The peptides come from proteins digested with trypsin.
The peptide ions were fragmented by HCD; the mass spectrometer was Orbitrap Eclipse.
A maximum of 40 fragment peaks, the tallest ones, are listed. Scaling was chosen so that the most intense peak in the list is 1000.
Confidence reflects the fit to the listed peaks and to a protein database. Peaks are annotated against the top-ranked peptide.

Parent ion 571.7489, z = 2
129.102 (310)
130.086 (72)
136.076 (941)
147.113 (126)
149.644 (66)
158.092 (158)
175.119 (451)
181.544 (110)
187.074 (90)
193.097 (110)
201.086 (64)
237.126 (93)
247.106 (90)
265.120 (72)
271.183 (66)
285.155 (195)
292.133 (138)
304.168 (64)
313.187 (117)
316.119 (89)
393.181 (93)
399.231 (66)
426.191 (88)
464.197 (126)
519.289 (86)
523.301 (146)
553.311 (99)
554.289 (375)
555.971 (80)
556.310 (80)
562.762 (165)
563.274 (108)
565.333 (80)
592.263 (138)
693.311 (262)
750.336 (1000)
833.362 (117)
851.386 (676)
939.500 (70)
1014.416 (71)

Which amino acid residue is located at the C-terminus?
Residue: arginine (R).

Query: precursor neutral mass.
Neutral mass: 1141.483 Da; formula: (m/z − 1.00728) × 2.

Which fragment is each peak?
y6 = 750.336 | imm(Y) = 136.076 | y7 = 851.386 | y1 = 175.119 | y5 = 693.311 | y1-NH3 = 158.092 | b3 = 292.133 | y4 = 592.263 | y3 = 464.197 | y7-H2O = 833.362 | b4 = 393.181 | y7++ = 426.191 | y8 = 1014.416 | y2 = 304.168

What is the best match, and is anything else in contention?
AGYTGTQC[Carbamidomethyl]ER (0.99)

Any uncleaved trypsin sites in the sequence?
None present.

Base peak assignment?
That's y6 at m/z 750.336, in other words the last 6 residues (GTQCER), charge 1+.

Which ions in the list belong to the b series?
b3 and b4.